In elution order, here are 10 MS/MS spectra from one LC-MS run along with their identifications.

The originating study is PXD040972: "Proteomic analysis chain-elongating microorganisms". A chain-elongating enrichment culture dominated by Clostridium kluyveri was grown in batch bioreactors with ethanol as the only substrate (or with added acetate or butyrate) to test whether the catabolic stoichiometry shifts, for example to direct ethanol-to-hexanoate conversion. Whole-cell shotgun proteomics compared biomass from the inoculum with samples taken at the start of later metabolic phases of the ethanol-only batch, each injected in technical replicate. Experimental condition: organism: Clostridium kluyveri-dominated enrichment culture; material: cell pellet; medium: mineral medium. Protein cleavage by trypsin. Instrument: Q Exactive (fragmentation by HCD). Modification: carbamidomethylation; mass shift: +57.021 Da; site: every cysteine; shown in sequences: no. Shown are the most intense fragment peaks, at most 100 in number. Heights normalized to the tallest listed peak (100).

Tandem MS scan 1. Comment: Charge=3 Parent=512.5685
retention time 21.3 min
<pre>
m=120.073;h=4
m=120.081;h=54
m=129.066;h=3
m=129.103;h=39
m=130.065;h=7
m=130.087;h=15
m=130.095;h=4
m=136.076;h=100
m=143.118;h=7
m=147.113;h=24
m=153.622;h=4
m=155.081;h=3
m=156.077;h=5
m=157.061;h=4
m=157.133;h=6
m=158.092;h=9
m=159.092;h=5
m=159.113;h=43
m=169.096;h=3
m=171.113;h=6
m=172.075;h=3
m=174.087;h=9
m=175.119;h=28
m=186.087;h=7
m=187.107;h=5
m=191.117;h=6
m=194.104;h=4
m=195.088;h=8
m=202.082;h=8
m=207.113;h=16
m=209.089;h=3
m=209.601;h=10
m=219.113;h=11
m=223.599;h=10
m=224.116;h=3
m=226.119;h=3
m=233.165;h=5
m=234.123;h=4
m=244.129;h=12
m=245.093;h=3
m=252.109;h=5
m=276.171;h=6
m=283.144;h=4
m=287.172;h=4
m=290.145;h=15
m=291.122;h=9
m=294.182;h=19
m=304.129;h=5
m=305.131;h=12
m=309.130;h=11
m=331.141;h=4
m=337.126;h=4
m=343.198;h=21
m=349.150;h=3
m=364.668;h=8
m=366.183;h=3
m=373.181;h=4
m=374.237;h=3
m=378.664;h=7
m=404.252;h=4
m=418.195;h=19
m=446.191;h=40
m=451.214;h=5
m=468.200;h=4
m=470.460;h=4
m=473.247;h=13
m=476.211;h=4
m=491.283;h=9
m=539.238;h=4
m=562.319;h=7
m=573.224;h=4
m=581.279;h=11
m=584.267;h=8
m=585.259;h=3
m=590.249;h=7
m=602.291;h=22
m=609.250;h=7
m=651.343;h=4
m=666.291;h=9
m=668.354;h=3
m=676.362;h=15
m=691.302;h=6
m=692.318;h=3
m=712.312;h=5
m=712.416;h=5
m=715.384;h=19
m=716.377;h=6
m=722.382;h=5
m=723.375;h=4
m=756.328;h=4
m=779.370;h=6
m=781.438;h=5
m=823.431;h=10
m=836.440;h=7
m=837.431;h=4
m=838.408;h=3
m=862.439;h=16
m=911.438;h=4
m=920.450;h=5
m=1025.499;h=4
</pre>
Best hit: HGNHYFIEM(ox)NTR isolated at M+1
How sure: near certain, 99%
Could also be: none close
Chemical formula: C66H95N21O20S; Theoretical neutral mass: 1533.6783 Da; Explained intensity: 40%; Bonds covered: 8 of 11
Peak identities:
175.12: y1+
276.17: y2+
666.29: y5+
779.37: y6+
195.09: b2+
309.13: b3+
446.19: b4+
223.60: b4++
609.25: b5+
305.13: b5++
756.33: b6+
378.66: b6++
158.09: y1-NH3+
373.18: y3-NH3+
473.25: y4-CH4SO+
602.29: y5-CH4SO+
862.44: y7-CH4SO+
291.12: b3-H2O+
418.20: a4+
120.08: immonium F
136.08: immonium Y

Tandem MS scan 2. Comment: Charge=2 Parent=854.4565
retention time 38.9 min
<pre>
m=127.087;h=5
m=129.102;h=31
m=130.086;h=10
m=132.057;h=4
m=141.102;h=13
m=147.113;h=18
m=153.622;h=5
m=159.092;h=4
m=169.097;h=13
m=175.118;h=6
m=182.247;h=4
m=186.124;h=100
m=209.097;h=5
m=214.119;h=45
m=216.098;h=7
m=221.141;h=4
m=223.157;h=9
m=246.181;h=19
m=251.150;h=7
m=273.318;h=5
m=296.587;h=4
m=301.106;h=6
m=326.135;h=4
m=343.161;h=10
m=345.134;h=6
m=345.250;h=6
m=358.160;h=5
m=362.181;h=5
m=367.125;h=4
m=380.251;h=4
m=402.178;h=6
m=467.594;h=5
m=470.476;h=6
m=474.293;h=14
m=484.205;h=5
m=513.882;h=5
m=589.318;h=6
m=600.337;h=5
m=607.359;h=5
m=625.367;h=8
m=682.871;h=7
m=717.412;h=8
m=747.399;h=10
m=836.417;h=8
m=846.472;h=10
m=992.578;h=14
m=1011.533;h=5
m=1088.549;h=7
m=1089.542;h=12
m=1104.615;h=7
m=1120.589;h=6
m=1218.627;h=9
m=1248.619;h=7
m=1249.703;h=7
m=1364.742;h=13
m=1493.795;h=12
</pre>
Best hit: NVEN(deam)GTVFKKDEVVK isolated at M+1
How sure: very likely, 90%
Could also be: none close
Chemical formula: C75H123N19O26; Theoretical neutral mass: 1705.8887 Da; Explained intensity: 58%; Bonds covered: 10 of 14
Peak identities:
147.11: y1+
246.18: y2+
345.25: y3+
474.29: y4+
589.32: y5+
717.41: y6+
992.58: y8+
625.37: y11++
1364.74: y12+
682.87: y12++
1493.80: y13+
747.40: y13++
214.12: b2+
343.16: b3+
129.10: y1-H2O+
130.09: y1-NH3+
326.14: b3-NH3+
186.12: a2+

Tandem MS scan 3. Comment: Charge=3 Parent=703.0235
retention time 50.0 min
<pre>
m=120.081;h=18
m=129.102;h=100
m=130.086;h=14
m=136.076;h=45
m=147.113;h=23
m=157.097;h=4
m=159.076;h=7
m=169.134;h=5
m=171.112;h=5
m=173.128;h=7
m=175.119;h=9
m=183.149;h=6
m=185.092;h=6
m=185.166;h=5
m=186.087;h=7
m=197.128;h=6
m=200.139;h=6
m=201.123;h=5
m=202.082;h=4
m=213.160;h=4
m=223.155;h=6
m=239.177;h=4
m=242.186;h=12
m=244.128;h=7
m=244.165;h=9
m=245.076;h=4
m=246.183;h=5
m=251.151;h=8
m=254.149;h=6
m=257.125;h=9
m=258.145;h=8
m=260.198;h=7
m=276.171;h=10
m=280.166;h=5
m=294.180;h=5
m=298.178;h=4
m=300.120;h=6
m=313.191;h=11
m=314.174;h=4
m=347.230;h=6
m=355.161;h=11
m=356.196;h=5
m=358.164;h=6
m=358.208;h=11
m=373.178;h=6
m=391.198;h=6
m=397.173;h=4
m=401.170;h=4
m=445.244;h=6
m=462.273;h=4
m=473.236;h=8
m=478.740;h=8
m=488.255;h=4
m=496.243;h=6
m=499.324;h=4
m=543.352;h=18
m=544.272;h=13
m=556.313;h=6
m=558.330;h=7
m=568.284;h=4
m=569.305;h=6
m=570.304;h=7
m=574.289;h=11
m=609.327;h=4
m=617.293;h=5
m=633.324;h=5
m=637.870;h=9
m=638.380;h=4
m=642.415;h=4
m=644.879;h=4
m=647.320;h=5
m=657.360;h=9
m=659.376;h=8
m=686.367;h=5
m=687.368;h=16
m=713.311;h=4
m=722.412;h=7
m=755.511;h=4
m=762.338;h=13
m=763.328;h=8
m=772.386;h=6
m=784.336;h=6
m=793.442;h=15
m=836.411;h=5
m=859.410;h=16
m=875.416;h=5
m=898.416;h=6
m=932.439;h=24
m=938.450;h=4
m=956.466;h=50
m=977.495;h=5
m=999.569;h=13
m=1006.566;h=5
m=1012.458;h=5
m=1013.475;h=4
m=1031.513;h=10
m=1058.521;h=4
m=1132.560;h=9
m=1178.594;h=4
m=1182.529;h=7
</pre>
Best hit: LKSGISNYNATPSDIADNPK isolated at M+2
How sure: near certain, 98%
Could also be: none close
Chemical formula: C90H145N25O33; Theoretical neutral mass: 2104.0437 Da; Explained intensity: 44%; Bonds covered: 12 of 19
Peak identities:
147.11: y1+
244.17: y2+
358.21: y3+
473.24: y4+
544.27: y5+
657.36: y6+
772.39: y7+
859.41: y8+
956.47: y9+
478.74: y9++
932.44: y18++
242.19: b2+
499.32: b5+
977.50: b9+
129.10: y1-H2O+
130.09: y1-NH3+
938.45: y9-H2O+
1031.51: b10-NH3+
1132.56: b11-NH3+
258.15: internal SGI
300.12: internal PSD
401.17: internal TPSD
136.08: immonium Y

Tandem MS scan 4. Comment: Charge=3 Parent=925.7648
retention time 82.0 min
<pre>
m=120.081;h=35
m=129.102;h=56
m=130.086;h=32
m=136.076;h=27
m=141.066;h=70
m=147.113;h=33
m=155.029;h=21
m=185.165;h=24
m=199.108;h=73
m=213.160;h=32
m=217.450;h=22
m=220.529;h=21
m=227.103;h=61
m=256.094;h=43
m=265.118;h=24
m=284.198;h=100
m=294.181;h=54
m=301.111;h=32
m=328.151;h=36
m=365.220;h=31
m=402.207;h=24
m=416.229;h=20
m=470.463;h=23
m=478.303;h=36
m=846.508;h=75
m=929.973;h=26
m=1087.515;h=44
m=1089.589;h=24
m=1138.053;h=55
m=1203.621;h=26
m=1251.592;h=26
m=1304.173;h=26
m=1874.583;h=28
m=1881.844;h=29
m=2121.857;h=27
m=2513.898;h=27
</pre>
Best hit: GTDPETGEETDRPADDNQPLSALAFK isolated at M+1
How sure: very likely, 90%
Could also be: none close
Chemical formula: C116H180N32O47; Theoretical neutral mass: 2773.2679 Da; Explained intensity: 61%; Bonds covered: 9 of 25
Peak identities:
147.11: y1+
294.18: y2+
365.22: y3+
478.30: y4+
846.51: y8+
1203.62: y11+
929.97: y17++
1087.52: y20++
1138.05: y21++
129.10: y1-H2O+
130.09: y1-NH3+
141.07: b2-H2O+
256.09: b3-H2O+
2121.86: b20-NH3+
199.11: internal PE-CO
227.10: internal PE
328.15: internal PET
120.08: immonium F

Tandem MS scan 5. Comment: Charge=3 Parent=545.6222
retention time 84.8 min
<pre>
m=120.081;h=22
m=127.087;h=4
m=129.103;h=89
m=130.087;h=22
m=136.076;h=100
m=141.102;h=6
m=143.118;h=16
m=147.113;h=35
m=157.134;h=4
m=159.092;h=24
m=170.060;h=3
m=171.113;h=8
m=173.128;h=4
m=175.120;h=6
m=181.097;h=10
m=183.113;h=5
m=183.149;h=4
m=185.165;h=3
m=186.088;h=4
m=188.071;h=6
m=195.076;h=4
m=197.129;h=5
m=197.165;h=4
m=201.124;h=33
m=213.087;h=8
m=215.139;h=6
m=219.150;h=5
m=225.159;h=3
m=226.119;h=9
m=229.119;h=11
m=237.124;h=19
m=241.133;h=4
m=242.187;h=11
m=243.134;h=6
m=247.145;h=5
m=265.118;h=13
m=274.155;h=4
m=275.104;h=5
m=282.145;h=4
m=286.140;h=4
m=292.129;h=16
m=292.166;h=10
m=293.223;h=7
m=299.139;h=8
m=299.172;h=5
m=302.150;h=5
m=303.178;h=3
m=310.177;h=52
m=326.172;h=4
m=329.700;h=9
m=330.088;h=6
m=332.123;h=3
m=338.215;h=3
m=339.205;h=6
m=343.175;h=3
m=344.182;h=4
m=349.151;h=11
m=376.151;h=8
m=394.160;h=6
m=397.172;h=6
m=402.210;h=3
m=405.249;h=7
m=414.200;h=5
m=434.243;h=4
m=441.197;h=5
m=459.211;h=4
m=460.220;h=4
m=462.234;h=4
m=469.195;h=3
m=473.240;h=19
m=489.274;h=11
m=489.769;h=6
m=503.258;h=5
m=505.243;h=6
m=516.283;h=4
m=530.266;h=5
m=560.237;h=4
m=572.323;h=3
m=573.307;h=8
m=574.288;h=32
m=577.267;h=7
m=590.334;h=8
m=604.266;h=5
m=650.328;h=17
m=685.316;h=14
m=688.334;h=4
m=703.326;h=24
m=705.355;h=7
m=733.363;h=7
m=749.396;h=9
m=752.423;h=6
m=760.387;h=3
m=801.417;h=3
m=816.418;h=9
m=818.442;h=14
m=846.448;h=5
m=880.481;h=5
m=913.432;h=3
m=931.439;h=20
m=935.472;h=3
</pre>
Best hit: LKYQGLDLETYYK isolated at M+1
How sure: near certain, 99%
Could also be: none close
Chemical formula: C77H116N16O23; Theoretical neutral mass: 1632.8399 Da; Explained intensity: 66%; Bonds covered: 10 of 12
Peak identities:
147.11: y1+
310.18: y2+
473.24: y3+
237.12: y3++
574.29: y4+
703.33: y5+
816.42: y6+
931.44: y7+
242.19: b2+
405.25: b3+
590.33: b5+
818.44: b7+
129.10: y1-H2O+
130.09: y1-NH3+
292.17: y2-H2O+
685.32: y5-H2O+
913.43: y7-H2O+
225.16: b2-NH3+
516.28: b4-NH3+
572.32: b5-H2O+
573.31: b5-NH3+
801.42: b7-NH3+
143.12: internal GL-CO
171.11: internal GL
186.09: internal QG
201.12: internal LD-CO
215.14: internal LE-CO
229.12: internal LD
243.13: internal LE
265.12: internal TY
286.14: internal GLD
292.13: internal YQ
299.17: internal QGL
326.17: internal LET-H2O
344.18: internal LET
349.15: internal YQG
376.15: internal ETY-H2O
394.16: internal ETY
414.20: internal QGLD
459.21: internal DLET
462.23: internal YQGL
136.08: immonium Y

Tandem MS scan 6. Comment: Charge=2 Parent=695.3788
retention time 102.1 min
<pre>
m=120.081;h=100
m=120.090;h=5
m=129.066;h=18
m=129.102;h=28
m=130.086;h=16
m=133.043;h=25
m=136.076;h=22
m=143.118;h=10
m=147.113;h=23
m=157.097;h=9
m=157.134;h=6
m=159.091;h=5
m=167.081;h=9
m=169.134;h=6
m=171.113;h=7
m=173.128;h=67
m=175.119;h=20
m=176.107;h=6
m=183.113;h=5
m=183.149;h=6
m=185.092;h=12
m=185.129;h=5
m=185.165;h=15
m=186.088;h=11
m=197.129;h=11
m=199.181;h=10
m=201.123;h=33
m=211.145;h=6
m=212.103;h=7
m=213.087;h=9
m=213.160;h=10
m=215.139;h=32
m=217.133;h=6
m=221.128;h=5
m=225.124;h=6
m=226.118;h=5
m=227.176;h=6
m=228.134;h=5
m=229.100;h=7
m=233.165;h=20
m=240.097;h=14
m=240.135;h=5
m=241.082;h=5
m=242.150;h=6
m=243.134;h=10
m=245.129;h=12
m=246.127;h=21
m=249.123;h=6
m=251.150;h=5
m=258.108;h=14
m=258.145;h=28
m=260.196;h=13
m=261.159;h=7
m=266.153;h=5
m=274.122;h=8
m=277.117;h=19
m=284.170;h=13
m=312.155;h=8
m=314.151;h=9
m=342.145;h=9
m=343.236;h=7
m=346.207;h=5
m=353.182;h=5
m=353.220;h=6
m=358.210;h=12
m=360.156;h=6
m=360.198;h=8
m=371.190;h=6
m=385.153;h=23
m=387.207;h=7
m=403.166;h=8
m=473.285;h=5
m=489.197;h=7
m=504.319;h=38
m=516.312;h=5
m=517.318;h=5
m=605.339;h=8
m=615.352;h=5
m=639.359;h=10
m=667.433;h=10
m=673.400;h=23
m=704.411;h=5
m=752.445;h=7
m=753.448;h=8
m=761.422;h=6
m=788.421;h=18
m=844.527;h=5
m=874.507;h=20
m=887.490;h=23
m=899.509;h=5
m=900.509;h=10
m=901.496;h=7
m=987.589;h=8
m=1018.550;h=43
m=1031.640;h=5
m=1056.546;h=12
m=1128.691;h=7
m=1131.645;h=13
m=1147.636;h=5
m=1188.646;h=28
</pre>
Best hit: TVGLMVDSLLGQR isolated at M+1
How sure: near certain, 99%
Could also be: none close
Chemical formula: C59H105N17O19S; Theoretical neutral mass: 1387.7493 Da; Explained intensity: 25%; Bonds covered: 9 of 12
Peak identities:
175.12: y1+
360.20: y3+
473.29: y4+
673.40: y6+
788.42: y7+
887.49: y8+
1018.55: y9+
1188.65: y11+
201.12: b2+
258.15: b3+
183.11: b2-H2O+
240.14: b3-H2O+
353.22: b4-H2O+
173.13: a2+

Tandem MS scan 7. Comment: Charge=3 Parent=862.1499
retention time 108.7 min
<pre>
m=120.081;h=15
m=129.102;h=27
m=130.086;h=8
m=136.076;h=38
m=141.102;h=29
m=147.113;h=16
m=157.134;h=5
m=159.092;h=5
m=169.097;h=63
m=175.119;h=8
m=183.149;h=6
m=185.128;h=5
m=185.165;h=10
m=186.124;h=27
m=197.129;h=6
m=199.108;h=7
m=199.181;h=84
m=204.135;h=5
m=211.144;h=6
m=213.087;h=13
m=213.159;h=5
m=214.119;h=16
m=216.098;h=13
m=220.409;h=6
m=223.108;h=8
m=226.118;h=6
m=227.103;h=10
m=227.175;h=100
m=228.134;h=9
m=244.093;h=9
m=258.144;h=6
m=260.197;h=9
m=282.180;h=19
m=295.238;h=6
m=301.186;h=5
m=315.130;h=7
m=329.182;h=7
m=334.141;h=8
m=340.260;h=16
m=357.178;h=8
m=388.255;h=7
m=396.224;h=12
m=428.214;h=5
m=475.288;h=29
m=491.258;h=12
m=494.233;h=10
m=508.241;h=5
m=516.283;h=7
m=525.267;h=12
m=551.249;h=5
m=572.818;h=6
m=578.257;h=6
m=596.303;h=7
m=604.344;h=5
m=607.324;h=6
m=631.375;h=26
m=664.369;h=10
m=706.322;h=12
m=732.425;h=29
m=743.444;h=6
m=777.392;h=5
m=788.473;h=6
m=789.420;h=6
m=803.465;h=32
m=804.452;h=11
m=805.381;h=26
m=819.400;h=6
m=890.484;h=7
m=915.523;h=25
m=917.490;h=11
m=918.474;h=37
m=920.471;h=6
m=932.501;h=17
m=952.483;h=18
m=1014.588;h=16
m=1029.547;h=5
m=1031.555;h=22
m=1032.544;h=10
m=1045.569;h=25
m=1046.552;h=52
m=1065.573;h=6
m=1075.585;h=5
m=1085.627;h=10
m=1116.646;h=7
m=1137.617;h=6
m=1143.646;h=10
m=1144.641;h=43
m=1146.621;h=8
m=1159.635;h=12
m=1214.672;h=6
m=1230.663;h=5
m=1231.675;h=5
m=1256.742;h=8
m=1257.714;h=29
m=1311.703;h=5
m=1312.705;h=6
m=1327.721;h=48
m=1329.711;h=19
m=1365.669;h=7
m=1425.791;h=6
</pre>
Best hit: LLLPN(deam)VHEQVIPAINEATGVSQLK
How sure: very likely, 90%
Could also be: none close
Chemical formula: C116H194N30O36; Theoretical neutral mass: 2583.4272 Da; Mass error: +0.3 ppm; Explained intensity: 64%; Bonds covered: 17 of 23
Peak identities:
147.11: y1+
260.20: y2+
388.26: y3+
475.29: y4+
631.38: y6+
732.43: y7+
803.47: y8+
932.50: y9+
1046.55: y10+
1159.64: y11+
1230.66: y12+
1327.72: y13+
664.37: y13++
227.18: b2+
340.26: b3+
788.47: b7+
1045.57: b9+
1144.64: b10+
572.82: b10++
1257.71: b11+
1425.79: b13+
129.10: y1-H2O+
130.09: y1-NH3+
607.32: y12-NH3++
890.48: y17-NH3++
1065.57: y20-H2O++
199.18: a2+
1116.65: a10+
141.10: internal PA-CO
157.13: internal AI-CO
169.10: internal PA
183.15: internal LP-CO
185.13: internal AI
185.17: internal VI-CO
211.14: internal LP
213.09: internal PN(deam)
213.16: internal VI
216.10: internal SQ
228.13: internal QV
244.09: internal NE
258.14: internal TGV
282.18: internal IPA
315.13: internal NEA
329.18: internal SQL
357.18: internal EQV
396.22: internal PAIN
428.21: internal AINE
494.23: internal VHEQ
525.27: internal PAINE
578.26: internal PN(deam)VHE
596.30: internal PAINEA
1231.68: y12+ M+1

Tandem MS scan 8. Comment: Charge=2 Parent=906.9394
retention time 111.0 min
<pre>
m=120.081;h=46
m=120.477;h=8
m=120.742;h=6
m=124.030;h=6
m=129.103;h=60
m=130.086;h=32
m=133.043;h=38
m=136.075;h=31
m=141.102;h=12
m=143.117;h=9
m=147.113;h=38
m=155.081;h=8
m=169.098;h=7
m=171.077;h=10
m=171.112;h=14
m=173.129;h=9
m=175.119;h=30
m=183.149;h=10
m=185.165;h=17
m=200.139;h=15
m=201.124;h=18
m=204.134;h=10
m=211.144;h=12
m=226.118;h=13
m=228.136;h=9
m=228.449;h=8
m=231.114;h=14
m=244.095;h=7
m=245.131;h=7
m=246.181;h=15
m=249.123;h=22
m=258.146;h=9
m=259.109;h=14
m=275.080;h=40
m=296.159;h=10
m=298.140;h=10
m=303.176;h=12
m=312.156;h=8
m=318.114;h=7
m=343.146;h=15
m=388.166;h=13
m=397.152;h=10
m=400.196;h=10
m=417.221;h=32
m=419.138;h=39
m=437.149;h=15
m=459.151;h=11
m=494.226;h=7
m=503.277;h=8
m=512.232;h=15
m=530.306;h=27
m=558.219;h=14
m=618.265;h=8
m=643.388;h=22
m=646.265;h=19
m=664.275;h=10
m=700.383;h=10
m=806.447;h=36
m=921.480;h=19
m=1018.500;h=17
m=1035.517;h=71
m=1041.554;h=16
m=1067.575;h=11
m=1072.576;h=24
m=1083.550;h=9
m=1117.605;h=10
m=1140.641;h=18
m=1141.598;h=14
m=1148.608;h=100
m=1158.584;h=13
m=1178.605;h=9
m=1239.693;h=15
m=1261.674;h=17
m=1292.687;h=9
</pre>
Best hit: EFCNILNDYLLNQR isolated at M+1
How sure: near certain, 99%
Could also be: none close
Chemical formula: C79H122N22O25S; Theoretical neutral mass: 1810.8672 Da; Explained intensity: 51%; Bonds covered: 10 of 13
Peak identities:
175.12: y1+
303.18: y2+
417.22: y3+
530.31: y4+
643.39: y5+
806.45: y6+
921.48: y7+
1035.52: y8+
1148.61: y9+
437.15: b3+
664.28: b5+
400.20: y3-NH3+
1018.50: y8-NH3+
259.11: b2-H2O+
419.14: b3-H2O+
646.27: b5-H2O+
249.12: a2+
200.14: internal NI-CO
228.14: internal NI
275.08: internal CN
388.17: internal CNI
120.08: immonium F
133.04: immonium C(cam)
136.08: immonium Y

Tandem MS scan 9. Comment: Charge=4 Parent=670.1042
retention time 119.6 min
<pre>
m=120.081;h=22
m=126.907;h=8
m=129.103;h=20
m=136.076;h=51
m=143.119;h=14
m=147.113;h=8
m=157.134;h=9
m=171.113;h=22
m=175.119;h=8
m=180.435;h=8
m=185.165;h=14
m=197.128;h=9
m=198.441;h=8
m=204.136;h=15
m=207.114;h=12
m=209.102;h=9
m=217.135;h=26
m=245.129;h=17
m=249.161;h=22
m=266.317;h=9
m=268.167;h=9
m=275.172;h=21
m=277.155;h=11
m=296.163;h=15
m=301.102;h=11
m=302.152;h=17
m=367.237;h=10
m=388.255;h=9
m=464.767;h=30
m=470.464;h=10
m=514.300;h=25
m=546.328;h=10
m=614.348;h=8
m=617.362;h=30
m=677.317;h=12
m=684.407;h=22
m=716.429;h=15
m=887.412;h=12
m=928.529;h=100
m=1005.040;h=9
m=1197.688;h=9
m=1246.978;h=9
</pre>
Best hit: LYVANASPATPDNLYADALVASALAGK isolated at M+1
How sure: very likely, 85%
Could also be: something else, long shot, 15%
Chemical formula: C120H190N30O39; Theoretical neutral mass: 2675.3806 Da; Explained intensity: 30%; Bonds covered: 8 of 26
Peak identities:
147.11: y1+
204.14: y2+
275.17: y3+
388.26: y4+
546.33: y6+
617.36: y7+
716.43: y8+
277.16: b2+
129.10: y1-H2O+
249.16: a2+
136.08: immonium Y

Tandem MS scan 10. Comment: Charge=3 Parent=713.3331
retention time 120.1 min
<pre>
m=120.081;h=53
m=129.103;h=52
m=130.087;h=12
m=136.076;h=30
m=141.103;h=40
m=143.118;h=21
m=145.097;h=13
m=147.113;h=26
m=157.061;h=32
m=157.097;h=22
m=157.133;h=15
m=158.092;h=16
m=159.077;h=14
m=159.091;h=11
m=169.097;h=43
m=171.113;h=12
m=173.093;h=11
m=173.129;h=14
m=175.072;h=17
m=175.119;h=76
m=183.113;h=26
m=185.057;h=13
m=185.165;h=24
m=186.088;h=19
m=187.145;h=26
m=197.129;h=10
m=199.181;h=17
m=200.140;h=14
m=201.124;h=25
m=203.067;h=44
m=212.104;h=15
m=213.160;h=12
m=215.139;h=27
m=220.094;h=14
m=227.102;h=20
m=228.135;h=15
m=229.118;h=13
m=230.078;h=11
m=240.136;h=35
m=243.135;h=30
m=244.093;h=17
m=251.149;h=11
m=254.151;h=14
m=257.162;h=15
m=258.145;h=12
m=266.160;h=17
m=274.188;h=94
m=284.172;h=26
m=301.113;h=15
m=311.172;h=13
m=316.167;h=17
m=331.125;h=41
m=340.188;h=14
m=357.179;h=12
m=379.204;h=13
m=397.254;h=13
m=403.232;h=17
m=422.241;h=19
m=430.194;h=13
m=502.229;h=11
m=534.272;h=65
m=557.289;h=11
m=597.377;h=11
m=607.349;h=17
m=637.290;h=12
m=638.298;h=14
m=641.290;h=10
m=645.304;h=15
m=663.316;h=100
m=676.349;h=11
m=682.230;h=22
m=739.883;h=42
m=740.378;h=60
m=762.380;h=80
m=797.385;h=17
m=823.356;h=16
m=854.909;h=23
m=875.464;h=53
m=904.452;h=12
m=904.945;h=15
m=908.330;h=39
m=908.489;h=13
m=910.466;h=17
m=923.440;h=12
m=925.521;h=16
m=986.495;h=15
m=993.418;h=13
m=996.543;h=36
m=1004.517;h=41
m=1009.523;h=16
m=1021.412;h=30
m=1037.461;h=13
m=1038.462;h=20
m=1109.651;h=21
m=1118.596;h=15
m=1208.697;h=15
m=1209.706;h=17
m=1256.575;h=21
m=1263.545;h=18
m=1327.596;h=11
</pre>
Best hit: SDQVDDPELIELVEMEVR with a sodium ion in place of a proton (+21.982 Da); the site is not settled
How sure: very likely, 90%
Could also be: none close
Peak identities:
175.12: y1+
274.19: y2+
403.23: y3+
534.27: y4+
663.32: y5+
762.38: y6+
875.46: y7+
1004.52: y8+
739.88: y12++
797.39: y13++
854.91: y14++
904.45: y15++
203.07: b2+
331.13: b3+
430.19: b4+
908.33: b8+
1021.41: b9+
1263.55: b11+
158.09: y1-NH3+
257.16: y2-NH3+
645.30: y5-H2O+
986.50: y8-H2O+
185.06: b2-H2O+
175.07: a2+
993.42: a9+
740.38: y12++ M+1
904.95: y15++ M+1